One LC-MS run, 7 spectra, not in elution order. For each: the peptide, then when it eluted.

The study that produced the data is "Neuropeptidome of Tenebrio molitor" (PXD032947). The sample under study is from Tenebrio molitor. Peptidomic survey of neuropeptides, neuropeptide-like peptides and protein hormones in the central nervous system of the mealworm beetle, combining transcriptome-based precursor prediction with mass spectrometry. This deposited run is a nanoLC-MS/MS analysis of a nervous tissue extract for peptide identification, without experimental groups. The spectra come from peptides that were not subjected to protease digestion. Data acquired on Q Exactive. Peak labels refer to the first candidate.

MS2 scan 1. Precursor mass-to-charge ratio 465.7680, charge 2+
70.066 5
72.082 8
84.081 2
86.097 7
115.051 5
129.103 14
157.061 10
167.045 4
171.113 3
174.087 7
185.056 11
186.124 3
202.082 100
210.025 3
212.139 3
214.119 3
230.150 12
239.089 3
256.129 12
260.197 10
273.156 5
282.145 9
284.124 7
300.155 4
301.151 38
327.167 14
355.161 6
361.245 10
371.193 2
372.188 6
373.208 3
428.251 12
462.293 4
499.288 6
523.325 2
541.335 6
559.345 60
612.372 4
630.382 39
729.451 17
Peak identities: Imm-P = 70.066 | Imm-V = 72.082 | Imm-K-NH3 = 84.081 | Imm-L/I = 86.097 | int(VA) = 171.113 | a2+ = 174.087 | b2-NH3+ = 185.056 | int(NV-CO) = 186.124 | b2+ = 202.082 | int(TK-H2O) = 212.139 | int(NV) = 214.119 | int(TK) = 230.150 | y2+ = 260.197 | a3+ = 273.156 | int(PTT-H2O) = 282.145 | b3-NH3+ = 284.124 | int(PTT) = 300.155 | b3+ = 301.151 | b4-NH3+ = 355.161 | y3+ = 361.245 | int(APTT) = 371.193 | b4+ = 372.188 | int(PTTK) = 428.251 | y4+ = 462.293 | y5-H2O+ = 541.335 | y5+ = 559.345 | y6-H2O+ = 612.372 | y6+ = 630.382 | y7+ = 729.451
Call: SNVAPTTKL, 99%
Elution time: 38.0 minutes

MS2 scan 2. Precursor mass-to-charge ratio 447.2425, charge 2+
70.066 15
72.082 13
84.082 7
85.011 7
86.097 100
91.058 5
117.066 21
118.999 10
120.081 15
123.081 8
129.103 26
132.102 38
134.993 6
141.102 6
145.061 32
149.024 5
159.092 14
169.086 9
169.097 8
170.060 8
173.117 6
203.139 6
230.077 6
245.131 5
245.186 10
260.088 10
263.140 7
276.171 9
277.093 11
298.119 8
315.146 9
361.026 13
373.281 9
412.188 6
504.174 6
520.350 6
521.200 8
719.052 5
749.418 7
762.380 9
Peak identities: Imm-K-NH3 = 84.082 | Imm-L/I = 86.097 | a2+ = 117.066 | Imm-F = 120.081 | y1+ = 132.102 | b2+ = 145.061 | int(DN) = 230.077 | y2+ = 245.186 | b3+ = 260.088 | int(FK) = 276.171 | y3+ = 373.281 | b5-NH3+ = 504.174 | y4+ = 520.350 | b5+ = 521.200 | y6+ = 749.418 | b7+ = 762.380
Call: SGDNFKLL, 99%
Elution time: 55.7 minutes

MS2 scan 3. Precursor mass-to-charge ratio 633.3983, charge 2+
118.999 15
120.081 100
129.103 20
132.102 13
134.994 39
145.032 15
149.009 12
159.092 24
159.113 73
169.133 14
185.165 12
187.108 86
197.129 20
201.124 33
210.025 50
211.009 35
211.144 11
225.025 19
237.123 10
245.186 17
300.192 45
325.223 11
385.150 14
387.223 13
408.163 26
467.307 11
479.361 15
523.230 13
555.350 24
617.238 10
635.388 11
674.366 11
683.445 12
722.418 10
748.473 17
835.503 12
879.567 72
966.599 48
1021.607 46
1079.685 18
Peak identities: y1+ = 132.102 | a2+ = 159.113 | int(PV-CO) = 169.133 | b2+ = 187.108 | int(PV) = 197.129 | int(LS) = 201.124 | y2+ = 245.186 | b3+ = 300.192 | int(PVK) = 325.223 | b4+ = 387.223 | y5+ = 555.350 | int(PVKPVN) = 635.388 | y6+ = 683.445 | y8+ = 879.567 | y9+ = 966.599 | b10+ = 1021.607 | y10+ = 1079.685
Call: SVLSPVKPVNLL, 99%
Elution time: 65.8 minutes

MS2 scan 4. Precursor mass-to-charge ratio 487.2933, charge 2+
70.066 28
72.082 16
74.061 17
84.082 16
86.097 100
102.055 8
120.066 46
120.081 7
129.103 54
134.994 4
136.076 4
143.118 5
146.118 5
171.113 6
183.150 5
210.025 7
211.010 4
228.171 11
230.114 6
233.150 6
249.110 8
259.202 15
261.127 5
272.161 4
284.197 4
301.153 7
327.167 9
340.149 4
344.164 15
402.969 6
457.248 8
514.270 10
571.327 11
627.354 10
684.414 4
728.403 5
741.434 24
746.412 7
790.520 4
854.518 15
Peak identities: Imm-P = 70.066 | Imm-V = 72.082 | Imm-T = 74.061 | Imm-K-NH3 = 84.082 | Imm-L/I = 86.097 | y1-H2O+ = 102.055 | y1+ = 120.066 | int(IG-CO) = 143.118 | int(IG) = 171.113 | b2+ = 228.171 | y2+ = 233.150 | int(M(ox)I) = 261.127 | y3-H2O+ = 272.161 | int(IGL) = 284.197 | int(PVM(ox)) = 344.164 | int(PVM(ox)I) = 457.248 | int(PVM(ox)IG) = 514.270 | b5+ = 571.327 | int(PVM(ox)IGL) = 627.354 | b6+ = 684.414 | y7-H2O+ = 728.403 | b7+ = 741.434 | y7+ = 746.412 | b8-CH4SO+ = 790.520 | b8+ = 854.518
Call: KVPVM(ox)IGLT, 85% / KVP(ox)VMIGLT, 15%
Elution time: 52.7 minutes

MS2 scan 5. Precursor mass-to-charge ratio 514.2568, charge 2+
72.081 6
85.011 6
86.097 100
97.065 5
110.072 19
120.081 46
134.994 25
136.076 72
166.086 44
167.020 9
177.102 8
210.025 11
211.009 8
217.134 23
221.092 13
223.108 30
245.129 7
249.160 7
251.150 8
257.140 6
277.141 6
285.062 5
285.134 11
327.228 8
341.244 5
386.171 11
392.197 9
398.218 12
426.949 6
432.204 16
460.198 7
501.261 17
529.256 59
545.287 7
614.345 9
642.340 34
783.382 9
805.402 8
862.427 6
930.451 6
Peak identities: Imm-L/I = 86.097 | Imm-H = 110.072 | Imm-F = 120.081 | Imm-Y = 136.076 | y1+ = 166.086 | a2+ = 217.134 | int(YG) = 221.092 | y2+ = 223.108 | b2+ = 245.129 | int(HI) = 251.150 | int(FH-CO) = 257.140 | int(FH) = 285.134 | y3+ = 386.171 | b3+ = 392.197 | int(FHI) = 398.218 | int(FFH) = 432.204 | a4+ = 501.261 | b4+ = 529.256 | int(FFHI) = 545.287 | a5+ = 614.345 | b5+ = 642.340 | y6+ = 783.382 | b6+ = 805.402 | b7+ = 862.427 | y7+ = 930.451
Call: PFFHIYGF, 99%
Elution time: 72.7 minutes

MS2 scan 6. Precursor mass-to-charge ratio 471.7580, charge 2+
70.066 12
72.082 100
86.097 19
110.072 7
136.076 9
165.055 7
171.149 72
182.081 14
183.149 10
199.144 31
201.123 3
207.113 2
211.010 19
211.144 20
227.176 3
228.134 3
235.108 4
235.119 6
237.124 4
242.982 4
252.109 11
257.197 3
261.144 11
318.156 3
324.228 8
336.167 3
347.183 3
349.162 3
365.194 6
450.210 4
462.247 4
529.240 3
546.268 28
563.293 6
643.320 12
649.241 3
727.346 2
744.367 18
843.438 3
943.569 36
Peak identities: Imm-P = 70.066 | Imm-V = 72.082 | Imm-L/I = 86.097 | Imm-H = 110.072 | Imm-Y = 136.076 | a2+ = 171.149 | y1+ = 182.081 | b2+ = 199.144 | int(VT) = 201.123 | int(NL) = 228.134 | int(PH) = 235.119 | int(HN) = 252.109 | int(TPH-H2O) = 318.156 | int(TPH) = 336.167 | int(PHN) = 349.162 | int(HNL) = 365.194 | int(TPHN) = 450.210 | int(PHNL) = 462.247 | y4-NH3+ = 529.240 | y4+ = 546.268 | y5+ = 643.320 | y6-NH3+ = 727.346 | y6+ = 744.367 | y7+ = 843.438
Call: VVTPHNLY, 99%
Elution time: 43.8 minutes

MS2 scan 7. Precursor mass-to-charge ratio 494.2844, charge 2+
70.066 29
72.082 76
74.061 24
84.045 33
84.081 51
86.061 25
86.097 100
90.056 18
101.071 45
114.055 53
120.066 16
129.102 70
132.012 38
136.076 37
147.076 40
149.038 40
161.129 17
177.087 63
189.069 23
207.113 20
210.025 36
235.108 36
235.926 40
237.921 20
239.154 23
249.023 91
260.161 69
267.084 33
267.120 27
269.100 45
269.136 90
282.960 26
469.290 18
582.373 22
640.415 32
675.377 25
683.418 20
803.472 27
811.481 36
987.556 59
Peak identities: Imm-T = 74.061 | Imm-Q-NH3 = 84.045 | Imm-K-NH3 = 84.081 | a1+ = 86.061 | Imm-L/I = 86.097 | y1+ = 90.056 | Imm-Q = 101.071 | b1+ = 114.055 | y2+ = 177.087 | b4+ = 469.290 | b5+ = 582.373 | y6+ = 675.377 | b6+ = 683.418 | y7+ = 803.472 | b7+ = 811.481 | p+ = 987.556
Call: (ac)-AAKRITQSA, 98%
Elution time: 31.8 minutes